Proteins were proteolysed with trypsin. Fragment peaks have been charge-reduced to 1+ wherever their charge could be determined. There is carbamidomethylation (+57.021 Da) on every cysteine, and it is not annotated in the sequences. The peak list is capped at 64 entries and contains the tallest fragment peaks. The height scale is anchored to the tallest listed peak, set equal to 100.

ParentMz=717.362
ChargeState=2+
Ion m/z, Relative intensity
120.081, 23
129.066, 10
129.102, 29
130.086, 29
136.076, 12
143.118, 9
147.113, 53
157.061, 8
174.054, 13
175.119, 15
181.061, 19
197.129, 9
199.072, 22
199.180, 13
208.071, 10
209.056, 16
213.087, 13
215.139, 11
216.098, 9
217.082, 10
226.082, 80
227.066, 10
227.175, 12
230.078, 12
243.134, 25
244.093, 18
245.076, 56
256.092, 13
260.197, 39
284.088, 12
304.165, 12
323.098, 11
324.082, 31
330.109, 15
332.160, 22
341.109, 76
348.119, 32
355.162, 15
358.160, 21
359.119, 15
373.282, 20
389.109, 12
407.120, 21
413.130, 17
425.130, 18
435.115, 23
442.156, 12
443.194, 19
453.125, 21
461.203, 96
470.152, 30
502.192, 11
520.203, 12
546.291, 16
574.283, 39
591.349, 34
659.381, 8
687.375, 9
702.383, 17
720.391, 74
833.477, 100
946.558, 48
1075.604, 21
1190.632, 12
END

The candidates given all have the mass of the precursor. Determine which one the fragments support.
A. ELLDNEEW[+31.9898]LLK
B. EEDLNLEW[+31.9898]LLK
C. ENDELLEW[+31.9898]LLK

C (ENDELLEW[+31.9898]LLK).

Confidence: very likely
Assignments: 129.102 is y1-H2O, 130.086 is y1-NH3, 147.113 is y1, 199.180 is int. LL-CO, 215.139 is int. EL-CO, 216.098 is a2, 217.082 is int. DE-CO, 226.082 is b2-H2O, 227.066 is b2-NH3, 227.175 is int. LL, 230.078 is int. ND, 243.134 is int. EL, 244.093 is b2, 245.076 is int. DE, 260.197 is y2, 304.165 is int. W[+31.9898]L-CO, 330.109 is int. EW[+31.9898]-H2O, 332.160 is int. W[+31.9898]L, 341.109 is b3-H2O, 348.119 is int. EW[+31.9898], 358.160 is int. DEL, 359.119 is b3, 373.282 is y3, 443.194 is int. LEW[+31.9898]-H2O, 461.203 is int. LEW[+31.9898], 470.152 is b4-H2O, 574.283 is int. LLEW[+31.9898], 591.349 is y4, 702.383 is y5-H2O, 720.391 is y5, 833.477 is y6, 946.558 is y7, 1075.604 is y8, 1190.632 is y9